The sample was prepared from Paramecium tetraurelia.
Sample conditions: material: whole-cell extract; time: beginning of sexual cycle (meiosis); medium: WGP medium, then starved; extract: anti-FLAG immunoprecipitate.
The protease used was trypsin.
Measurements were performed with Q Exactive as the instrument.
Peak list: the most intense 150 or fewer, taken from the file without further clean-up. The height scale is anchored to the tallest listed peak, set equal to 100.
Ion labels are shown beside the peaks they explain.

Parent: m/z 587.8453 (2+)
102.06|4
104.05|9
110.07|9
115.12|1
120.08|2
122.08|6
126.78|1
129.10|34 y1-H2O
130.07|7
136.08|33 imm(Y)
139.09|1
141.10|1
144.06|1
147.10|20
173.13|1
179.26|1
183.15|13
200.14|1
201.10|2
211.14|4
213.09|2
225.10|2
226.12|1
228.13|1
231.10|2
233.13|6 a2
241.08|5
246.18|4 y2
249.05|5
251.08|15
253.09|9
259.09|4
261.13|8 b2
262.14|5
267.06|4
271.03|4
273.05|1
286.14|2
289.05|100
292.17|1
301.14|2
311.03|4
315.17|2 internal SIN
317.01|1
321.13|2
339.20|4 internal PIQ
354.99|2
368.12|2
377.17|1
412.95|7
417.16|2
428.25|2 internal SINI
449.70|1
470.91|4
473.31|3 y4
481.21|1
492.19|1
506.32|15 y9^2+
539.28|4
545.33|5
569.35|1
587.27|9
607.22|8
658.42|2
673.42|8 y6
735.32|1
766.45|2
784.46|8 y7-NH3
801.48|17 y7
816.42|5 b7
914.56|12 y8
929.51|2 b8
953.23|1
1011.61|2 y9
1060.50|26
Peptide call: YPIQSINIVK (99%)
PTMs: none
Calculated monoisotopic mass: 1173.6758 Da
Share of listed intensity explained: 33%